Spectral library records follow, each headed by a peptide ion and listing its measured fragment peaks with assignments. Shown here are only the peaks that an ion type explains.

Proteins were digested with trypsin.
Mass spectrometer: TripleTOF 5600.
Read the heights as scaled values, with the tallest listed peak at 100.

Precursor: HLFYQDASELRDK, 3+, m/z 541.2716
747.390 <100>[y6] 380.206 <99>[b3-H2O] 251.149 <97>[b2] 110.071 <57>[Imm-H] 804.365 <57>[b6]
223.156 <56>[a2] 398.217 <52>[b3] 561.280 <48>[b4] 933.453 <43>[y8] 531.324 <43>[y4]
136.075 <40>[Imm-Y] 818.439 <39>[y7] 660.364 <30>[y5] 689.333 <21>[b5] 418.238 <19>[y3]
686.329 <19>[y11++] 642.353 <19>[y5-H2O] 120.081 <17>[Imm-F] 533.286 <14>[a4] 730.373 <14>[y6-NH3]
1484.739 <13>[y12] 672.319 <12>[b5-NH3] 1044.492 <12>[y9-NH3] 729.380 <11>[y6-H2O] 101.072 <11>[Imm-Q]
261.157 <11>[int LF] 1061.527 <11>[y9] 217.083 <10>[int SE]
Match confidence: 99%